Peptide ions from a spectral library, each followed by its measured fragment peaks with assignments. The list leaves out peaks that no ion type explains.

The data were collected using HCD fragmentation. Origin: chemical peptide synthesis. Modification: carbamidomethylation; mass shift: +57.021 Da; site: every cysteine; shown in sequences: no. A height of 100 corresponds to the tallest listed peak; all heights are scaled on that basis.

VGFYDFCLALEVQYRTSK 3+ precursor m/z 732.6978
    120.081=84 (imm F)
    129.102=54 (a2)
    136.076=24 (imm Y)
    147.113=27 (y1)
    342.204=23 (internal LEV)
    597.839=28 (y10(2+))
    654.355=19 (y5)
    734.380=26 (y12(2+))
    782.426=14 (y6)
    807.917=39 (y13(2+))
    865.434=84 (y14(2+))
    881.475=16 (y7)
    938.448=13 (y15-NH3(2+))
    946.964=100 (y15(2+))
    1010.521=20 (y8)
    1020.503=27 (y16(2+))
    1049.008=81 (y17(2+))
    1123.606=18 (y9)
Match probability: 0.99

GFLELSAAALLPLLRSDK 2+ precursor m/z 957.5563
    120.081=53 (imm F)
    129.102=21 (y1-H2O)
    147.113=11 (y1)
    177.102=59 (a2)
    183.149=19 (internal LP-CO)
    205.097=77 (b2)
    211.144=36 (internal LP)
    215.139=21 (internal LE-CO)
    230.113=12 (internal SAA)
    233.164=13 (internal FL-CO)
    243.135=78 (internal LE)
    256.166=12 (internal AAL)
    261.160=12 (internal FL)
    301.150=16 (internal SAAA)
    318.181=68 (b3)
    324.229=18 (internal LLP)
    356.219=13 (internal LEL)
    419.230=21 (a4)
    447.223=25 (b4)
    488.245=15 (y4-NH3)
    505.271=12 (y4)
    601.330=12 (y5-NH3)
    682.389=19 (internal PLLRSD)
    811.466=37 (y7-NH3)
    828.492=100 (y7)
    924.549=9 (y8-NH3)
    941.576=42 (y8)
    1054.663=43 (y9)
    1125.699=53 (y10)
    1196.736=54 (y11)
    1267.774=34 (y12)
    1354.803=71 (y13)
    1467.889=25 (y14)
Match probability: 0.99